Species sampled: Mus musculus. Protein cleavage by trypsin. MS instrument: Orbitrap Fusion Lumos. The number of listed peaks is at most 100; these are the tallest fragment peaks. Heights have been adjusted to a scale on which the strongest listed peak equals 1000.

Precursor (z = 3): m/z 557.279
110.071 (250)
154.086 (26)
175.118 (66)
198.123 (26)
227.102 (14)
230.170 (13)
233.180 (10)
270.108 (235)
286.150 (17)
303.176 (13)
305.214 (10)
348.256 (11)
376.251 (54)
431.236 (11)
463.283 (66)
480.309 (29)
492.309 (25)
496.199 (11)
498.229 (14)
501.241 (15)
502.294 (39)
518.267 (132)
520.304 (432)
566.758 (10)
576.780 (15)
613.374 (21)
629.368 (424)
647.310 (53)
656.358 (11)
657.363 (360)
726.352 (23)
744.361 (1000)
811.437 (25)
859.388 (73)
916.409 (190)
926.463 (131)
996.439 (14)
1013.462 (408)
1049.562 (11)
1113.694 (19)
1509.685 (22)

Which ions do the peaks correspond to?
- y1 +R, 175.118
- y2 +Q, 303.176
- y3 +Q, 431.236
- y4 +S, 518.267
- y5 +E, 647.310
- y6 +P, 744.361
- y7 +D, 859.388
- y8 +G, 916.409
- y9 +P, 1013.462
- b1 +[TMTpro]-A, 376.251
- b2 +S, 463.283
- b3 +G, 520.304
- b4 +H, 657.363
- b6 +PG, 811.437
- b7 +D, 926.463
- b9²⁺ +PE, 576.780
- y2-NH3, 286.150
- y4-NH3, 501.241
- y6-H2O, 726.352
- y9-NH3, 996.439
- y9-H2O²⁺, 498.229
- y10-H2O²⁺, 566.758
- b3-H2O, 502.294
- a1, 348.256
- a3, 492.309
- a4, 629.368
- internal PE, 227.102
- internal PGD, 270.108
- internal PGDPE, 496.199
- imm. H, 110.071
- whole tag, 305.214

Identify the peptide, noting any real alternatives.
[TMTpro]-ASGHPGDPESQQR
Match confidence: 99%
Competing matches: none

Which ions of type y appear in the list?
y1, y2, y3, y4, y5, y6, y7, y8 and y9.

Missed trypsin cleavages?
No, none.